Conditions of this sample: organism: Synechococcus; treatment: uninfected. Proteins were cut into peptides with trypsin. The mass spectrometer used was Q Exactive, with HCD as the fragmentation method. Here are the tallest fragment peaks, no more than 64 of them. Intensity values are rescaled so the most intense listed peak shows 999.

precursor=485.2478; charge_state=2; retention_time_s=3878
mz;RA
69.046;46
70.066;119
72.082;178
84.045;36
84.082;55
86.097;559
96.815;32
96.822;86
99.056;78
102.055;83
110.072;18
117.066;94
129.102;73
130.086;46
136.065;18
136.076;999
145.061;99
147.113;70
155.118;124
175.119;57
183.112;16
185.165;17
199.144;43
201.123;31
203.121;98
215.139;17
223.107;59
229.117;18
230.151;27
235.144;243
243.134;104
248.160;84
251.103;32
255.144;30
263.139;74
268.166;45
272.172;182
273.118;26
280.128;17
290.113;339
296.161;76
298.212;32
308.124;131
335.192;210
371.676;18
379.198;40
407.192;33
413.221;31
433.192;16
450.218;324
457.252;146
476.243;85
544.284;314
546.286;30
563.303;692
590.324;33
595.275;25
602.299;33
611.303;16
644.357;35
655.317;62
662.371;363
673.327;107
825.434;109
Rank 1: GSYVLN[Deamidated]STK (near certain)
PTMs: deamidation on N6
Molecular formula: C42H68N10O16
Monoisotopic mass: 968.4815 Da
Cleavages seen: 7 of 8
Observed mass: 968.481 Da
Stretches of unproven order: G1-S2
Annotated peaks: 147.113: y1 +K, 248.160: y2 +T, 335.192: y3 +S, 450.218: y4 +N[Deamidated], 563.303: y5 +L, 662.371: y6 +V, 825.434: y7 +Y, 413.221: y7^2, 145.061: b2 +GS, 308.124: b3 +Y, 407.192: b4 +V, 129.102: y1-18, 130.086: y1-17, 230.151: y2-18, 433.192: y4-17, 644.357: y6-18, 290.113: b3-18, 117.066: a2, 280.128: a3, 379.198: a4, 476.243: precursor-18^2, 201.123: internal-LN[Deamidated]-28, 223.107: internal-SY-28, 229.117: internal-LN[Deamidated], 235.144: internal-YV-28, 251.103: internal-SY, 263.139: internal-YV, 72.082: Imm-V, 84.082: Imm-K-17, 86.097: Imm-L/I, 136.076: Imm-Y